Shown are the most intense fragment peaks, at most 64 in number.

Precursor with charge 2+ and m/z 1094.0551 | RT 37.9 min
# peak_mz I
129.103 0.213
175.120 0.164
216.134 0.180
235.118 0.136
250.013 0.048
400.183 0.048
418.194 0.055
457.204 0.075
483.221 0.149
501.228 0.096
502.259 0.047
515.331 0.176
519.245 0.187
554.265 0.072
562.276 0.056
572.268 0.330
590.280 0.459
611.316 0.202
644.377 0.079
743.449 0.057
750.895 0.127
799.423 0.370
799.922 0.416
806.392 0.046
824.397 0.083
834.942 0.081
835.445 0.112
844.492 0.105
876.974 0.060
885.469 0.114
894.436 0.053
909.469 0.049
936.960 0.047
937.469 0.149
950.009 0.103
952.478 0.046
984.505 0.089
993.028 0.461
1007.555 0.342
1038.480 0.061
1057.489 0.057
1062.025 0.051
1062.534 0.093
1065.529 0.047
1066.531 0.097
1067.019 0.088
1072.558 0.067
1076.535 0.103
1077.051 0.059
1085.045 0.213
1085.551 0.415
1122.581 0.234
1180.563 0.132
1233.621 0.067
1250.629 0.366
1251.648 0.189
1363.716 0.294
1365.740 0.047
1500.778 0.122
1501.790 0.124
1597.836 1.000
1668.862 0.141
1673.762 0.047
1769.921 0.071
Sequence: SDSKTAPHLQDYTVENLIR
Certainty: 99%
Next best: none in contention
Mods: none | Molecular formula: C94H151N27O33 | Calculated mass: 2186.0968 Da | Mass error: -0.5 ppm | Matched intensity: 73% | Residues the ladder does not order: S1-D2, S3-K4, N16-I18
Peaks accounted for: 1597.836 (y13), 993.028 (y17++), 590.280 (b6), 799.922 (y13++ isotope), 1085.551 (precursor-NH3++), 799.423 (y13++), 1007.555 (y8), 572.268 (b6-H2O), 1363.716 (y11), 1122.581 (y9), 1085.045 (precursor-H2O++), 519.245 (b5), 216.134 (int(SK)), 515.331 (y4), 175.120 (y1), 937.469 (b9), 1668.862 (y14), 235.118 (int(PH)), 1180.563 (b11), 750.895 (y12++), 1501.790 (y12 isotope), 1500.778 (y12), 885.469 (y15++), 835.445 (y14++ isotope), 844.492 (y7), 501.228 (b5-H2O), 824.397 (b8), 834.942 (y14++), 644.377 (y5), 1769.921 (y15), 1233.621 (y10-NH3), 743.449 (y6), 418.194 (b4), 400.183 (b4-H2O), 1065.529 (b10)

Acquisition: Sample conditions: run type: standard. Tandem mass spectra were obtained by HCD. Source: synthetic peptides.